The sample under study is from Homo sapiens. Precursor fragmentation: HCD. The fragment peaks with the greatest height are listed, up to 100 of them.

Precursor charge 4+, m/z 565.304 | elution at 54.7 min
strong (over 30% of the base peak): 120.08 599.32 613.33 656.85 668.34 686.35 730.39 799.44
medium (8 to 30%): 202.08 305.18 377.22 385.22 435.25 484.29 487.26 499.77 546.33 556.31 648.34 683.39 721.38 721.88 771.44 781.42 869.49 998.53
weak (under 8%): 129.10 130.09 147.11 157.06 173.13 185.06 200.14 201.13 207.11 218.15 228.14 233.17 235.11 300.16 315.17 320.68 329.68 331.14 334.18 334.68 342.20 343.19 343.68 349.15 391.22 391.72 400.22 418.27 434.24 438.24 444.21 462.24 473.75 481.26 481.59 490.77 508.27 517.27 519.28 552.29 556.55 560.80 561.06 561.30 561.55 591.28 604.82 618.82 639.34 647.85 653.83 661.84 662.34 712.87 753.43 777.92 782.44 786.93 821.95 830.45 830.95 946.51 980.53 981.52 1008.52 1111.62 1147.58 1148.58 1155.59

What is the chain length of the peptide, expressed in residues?
20 residues.

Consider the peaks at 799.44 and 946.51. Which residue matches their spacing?
The spacing comes out at 147.07. That corresponds to phenylalanine (F), residue mass 147.07.

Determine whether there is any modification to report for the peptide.
Modifications to report: none.

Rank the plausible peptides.
RLDVDSLFSNIESVHQISAK
Match confidence: very high

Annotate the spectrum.
immonium F (120.08); y1-H2O+ (129.10); y1-NH3+ (130.09); y1+ (147.11); y2-H2O+ (200.14); y2-NH3+ (201.13); int(SN) (202.08); int(FS-CO) (207.11); y2+ (218.15); int(NI) (228.14); int(FS) (235.11); b5++ (300.16); y3+ (305.18); int(SNI) (315.17); int(FSN-H2O) (331.14); b6-H2O++ (334.68); y6++ (342.20); b6++ (343.68); int(FSN) (349.15); b3+ (385.22); b7-H2O++ (391.22); b7++ (400.22); y4+ (418.27); y8++ (435.25); y12+++ (438.24); int(SNIE) (444.21); int(LFSN) (462.24); b8++ (473.75); b4+ (484.29); y13+++ (487.26); y9-H2O++ (490.77); y9++ (499.77); b9-H2O++ (508.27); b9++ (517.27); y5+ (546.33); y10++ (556.31); p-H2O++++ (560.80); b5+ (599.32); y11-NH3++ (604.82); y11++ (613.33); y12-H2O++ (647.85); y12-NH3++ (648.34); y12++ (656.85); b6-H2O+ (668.34); y6+ (683.39); b6+ (686.35); y13-H2O++ (721.38); y13-NH3++ (721.88); y13++ (730.39); a7+ (771.44); y14-H2O++ (777.92); b7-H2O+ (781.42); y14++ (786.93); b7+ (799.44); y15++ (830.45); y15++ 13C (830.95); y8+ (869.49); b8+ (946.51); y9-H2O+ (980.53); y9+ (998.53); y10+ (1111.62); b10+ (1147.58); b10+ 13C (1148.58)

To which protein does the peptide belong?
Rho guanine nucleotide exchange factor 38 (ARHGEF38, Q9NXL2), residues 131 to 150.

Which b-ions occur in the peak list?
b3, b4, b5, b6, b7, b8, b9 and b10.